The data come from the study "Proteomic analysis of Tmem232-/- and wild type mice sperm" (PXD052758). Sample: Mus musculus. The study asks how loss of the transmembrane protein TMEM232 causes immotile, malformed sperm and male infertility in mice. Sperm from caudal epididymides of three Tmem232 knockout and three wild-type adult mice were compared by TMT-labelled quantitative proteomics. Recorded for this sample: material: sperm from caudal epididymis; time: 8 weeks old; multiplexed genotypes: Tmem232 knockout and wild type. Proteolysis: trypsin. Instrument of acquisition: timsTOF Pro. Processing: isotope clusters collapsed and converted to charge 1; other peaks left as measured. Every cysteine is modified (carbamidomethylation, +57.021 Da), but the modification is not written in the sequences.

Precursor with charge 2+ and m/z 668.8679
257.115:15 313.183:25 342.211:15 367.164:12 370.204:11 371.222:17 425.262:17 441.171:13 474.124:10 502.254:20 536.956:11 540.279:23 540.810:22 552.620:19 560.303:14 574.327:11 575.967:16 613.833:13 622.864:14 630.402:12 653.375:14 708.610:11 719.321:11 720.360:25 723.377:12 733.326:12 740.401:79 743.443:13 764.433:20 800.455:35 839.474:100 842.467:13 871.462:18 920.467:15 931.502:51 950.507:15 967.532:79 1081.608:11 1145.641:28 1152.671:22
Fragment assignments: 425.262 is y(3); 540.279 is y(4); 653.375 is y(5); 740.401 is y(6); 839.474 is y(7); 967.532 is y(8); 540.810 is y(9)(2+); 370.204 is b(4); 723.377 is y(6)-NH3; 950.507 is y(8)-NH3; 342.211 is a(4)
Best match: GQALQVSIDHLR
Confidence: 0.99
Elemental formula: C57H97N19O18 | Calculated monoisotopic mass: 1335.7259 Da | Cleavages seen: 7 of 11 | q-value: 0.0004 | Species: Mus musculus | Observed mass: 1335.721 Da | Residues the ladder does not order: G1-A3, H10-R12